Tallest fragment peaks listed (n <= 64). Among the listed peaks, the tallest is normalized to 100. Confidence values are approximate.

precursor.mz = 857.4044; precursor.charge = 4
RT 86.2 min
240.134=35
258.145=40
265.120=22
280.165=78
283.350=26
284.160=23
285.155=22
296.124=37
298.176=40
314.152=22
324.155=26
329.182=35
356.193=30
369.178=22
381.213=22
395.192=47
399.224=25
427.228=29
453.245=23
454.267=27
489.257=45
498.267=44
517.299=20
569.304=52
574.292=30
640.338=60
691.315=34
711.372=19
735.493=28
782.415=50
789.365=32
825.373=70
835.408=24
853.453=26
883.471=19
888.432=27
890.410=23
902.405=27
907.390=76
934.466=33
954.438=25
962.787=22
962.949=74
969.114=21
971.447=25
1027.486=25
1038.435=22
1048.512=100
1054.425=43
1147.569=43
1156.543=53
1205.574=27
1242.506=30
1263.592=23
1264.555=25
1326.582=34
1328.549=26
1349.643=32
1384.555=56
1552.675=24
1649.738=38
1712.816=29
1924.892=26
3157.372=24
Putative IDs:
#1 IDPTVTMMQVEEKPDVTYSDVGGC(+57.02)KEQIEK | 90%
Theoretical neutral mass: 3425.6041 Da | Error: -4.5 ppm | Backbone bonds with an ion: 9 of 29 | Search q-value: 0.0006 | Neutral mass: 3425.588 Da | Residues whose order the peaks leave open: I1-M7, M8-Q9, V10-K13, P14-D15, V16-Y18, S19-D20, C24-E26, Q27-K30
Peak labels:
ion	m/z
y2-H2O	258.145
a3	298.176
int(PTVT)	399.224
y4	517.299
y10^2+	574.292
y23^3+	890.410
y7	934.466
y17-NH3^2+	954.438
y17^2+	962.949
y9	1048.512
y10	1147.569
y21^2+	1205.574
y12	1349.643
y15	1712.816
y17	1924.892

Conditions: The sample derives from Dicentrarchus labrax. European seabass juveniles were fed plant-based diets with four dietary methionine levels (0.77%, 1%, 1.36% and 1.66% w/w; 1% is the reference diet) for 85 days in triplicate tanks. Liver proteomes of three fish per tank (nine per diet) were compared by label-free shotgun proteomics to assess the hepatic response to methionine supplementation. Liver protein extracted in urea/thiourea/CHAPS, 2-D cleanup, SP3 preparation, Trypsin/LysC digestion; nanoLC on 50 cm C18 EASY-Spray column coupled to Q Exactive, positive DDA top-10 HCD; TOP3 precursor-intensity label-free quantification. Sample conditions: material: liver; time: 85 days of feeding. Proteolysis: trypsin. The mass spectrometer was Q Exactive.